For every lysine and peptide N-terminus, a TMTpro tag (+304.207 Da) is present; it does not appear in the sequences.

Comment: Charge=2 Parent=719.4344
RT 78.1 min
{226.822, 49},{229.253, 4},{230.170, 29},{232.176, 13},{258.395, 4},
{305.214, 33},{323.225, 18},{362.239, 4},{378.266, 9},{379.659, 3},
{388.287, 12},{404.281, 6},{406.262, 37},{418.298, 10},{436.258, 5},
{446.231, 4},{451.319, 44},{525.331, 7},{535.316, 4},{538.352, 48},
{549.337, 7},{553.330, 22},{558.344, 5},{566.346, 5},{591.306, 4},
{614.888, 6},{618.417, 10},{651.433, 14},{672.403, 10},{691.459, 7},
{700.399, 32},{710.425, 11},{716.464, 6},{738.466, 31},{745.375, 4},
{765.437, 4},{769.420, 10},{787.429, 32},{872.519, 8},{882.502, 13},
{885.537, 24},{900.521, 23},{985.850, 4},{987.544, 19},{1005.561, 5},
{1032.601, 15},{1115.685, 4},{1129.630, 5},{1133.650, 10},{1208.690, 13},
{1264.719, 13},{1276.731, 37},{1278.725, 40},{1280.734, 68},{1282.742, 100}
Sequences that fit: {"TFFSLSK": "very strong, 99%"}
PTMs: only the fixed ones
Formula: C56[13C]14H110N10[15N]4O17
Calculated mass: 1436.8524 Da
Error: +1.3 ppm
Share of listed intensity explained: 46%
Identified fragments:
- intact tag, 305.214
- a1, 378.266
- b1, 406.262
- y1, 451.319
- a2, 525.331
- b2-H2O, 535.316
- y2, 538.352
- b2, 553.330
- y3, 651.433
- a3, 672.403
- b3, 700.399
- parent-H2O(2+), 710.425
- y4, 738.466
- b4-H2O, 769.420
- b4, 787.429
- a5, 872.519
- b5-H2O, 882.502
- y5, 885.537
- b5, 900.521
- b6, 987.544
- y6, 1032.601

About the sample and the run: Protease used: trypsin. For these measurements the instrument was Orbitrap Fusion Lumos.